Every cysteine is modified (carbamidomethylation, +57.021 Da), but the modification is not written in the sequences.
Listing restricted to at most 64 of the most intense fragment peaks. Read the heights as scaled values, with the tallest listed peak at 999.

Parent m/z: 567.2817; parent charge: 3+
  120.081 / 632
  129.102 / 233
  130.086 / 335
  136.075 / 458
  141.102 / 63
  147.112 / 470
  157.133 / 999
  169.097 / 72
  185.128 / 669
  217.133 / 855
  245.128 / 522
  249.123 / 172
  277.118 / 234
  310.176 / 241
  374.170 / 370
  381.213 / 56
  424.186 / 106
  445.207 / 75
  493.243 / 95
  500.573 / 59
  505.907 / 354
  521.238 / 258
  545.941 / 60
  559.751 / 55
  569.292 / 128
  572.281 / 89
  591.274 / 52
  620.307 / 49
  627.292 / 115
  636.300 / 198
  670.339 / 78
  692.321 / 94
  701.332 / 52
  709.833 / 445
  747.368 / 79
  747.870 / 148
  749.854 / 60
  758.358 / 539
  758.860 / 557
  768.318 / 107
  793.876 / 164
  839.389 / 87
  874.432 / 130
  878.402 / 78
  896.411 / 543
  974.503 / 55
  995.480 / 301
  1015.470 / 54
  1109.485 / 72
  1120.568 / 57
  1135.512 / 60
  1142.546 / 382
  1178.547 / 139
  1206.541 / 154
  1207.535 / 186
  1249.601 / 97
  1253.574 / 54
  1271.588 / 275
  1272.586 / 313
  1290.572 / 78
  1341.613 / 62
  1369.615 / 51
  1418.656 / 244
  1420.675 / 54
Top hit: none found

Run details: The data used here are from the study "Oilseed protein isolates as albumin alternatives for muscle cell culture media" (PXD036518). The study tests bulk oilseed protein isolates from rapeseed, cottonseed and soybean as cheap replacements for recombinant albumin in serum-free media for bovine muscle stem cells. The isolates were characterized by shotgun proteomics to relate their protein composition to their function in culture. Recorded for this sample: organism: Brassica napus; material: rapeseed protein isolate; extract: alkaline extraction, acid precipitation, soluble at pH 7.2, ultrafiltration 3 kDa. Enzyme: trypsin. Recorded with HCD fragmentation (instrument: Orbitrap Exploris 480).